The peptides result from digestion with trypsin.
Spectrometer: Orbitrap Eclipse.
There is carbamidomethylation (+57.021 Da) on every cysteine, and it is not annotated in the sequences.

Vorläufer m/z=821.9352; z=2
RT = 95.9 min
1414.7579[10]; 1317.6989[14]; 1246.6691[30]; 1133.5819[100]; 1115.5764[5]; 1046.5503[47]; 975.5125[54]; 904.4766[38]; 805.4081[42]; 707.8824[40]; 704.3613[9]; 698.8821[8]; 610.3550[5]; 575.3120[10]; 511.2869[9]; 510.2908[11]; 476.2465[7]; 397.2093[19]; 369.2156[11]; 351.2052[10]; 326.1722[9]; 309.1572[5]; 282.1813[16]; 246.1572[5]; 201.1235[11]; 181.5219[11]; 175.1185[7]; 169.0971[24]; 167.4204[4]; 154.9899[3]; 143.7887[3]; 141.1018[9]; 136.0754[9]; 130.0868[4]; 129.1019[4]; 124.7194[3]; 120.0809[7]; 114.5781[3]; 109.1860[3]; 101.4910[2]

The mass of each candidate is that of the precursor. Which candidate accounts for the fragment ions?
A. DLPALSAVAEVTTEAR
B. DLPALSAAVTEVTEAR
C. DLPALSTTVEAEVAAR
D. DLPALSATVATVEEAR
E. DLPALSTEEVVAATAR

B. Matches (b and y ions) = 14 for A, 17 for B, 11 for C, 13 for D and 11 for E.

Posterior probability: 99%
Assignments:
141.1018  int. PA-CO
169.0971  int. PA
175.1185  y1
201.1235  a2
246.1572  y2
282.1813  int. LPA
326.1722  b3
369.2156  a4
397.2093  b4
476.2465  y4
510.2908  b5
511.2869  int. PALSAA
575.3120  y5
698.8821  y14-H2O^2
704.3613  y6
707.8824  y14^2
805.4081  y7
904.4766  y8
975.5125  y9
1046.5503  y10
1115.5764  y11-H2O
1133.5819  y11
1246.6691  y12
1317.6989  y13
1414.7579  y14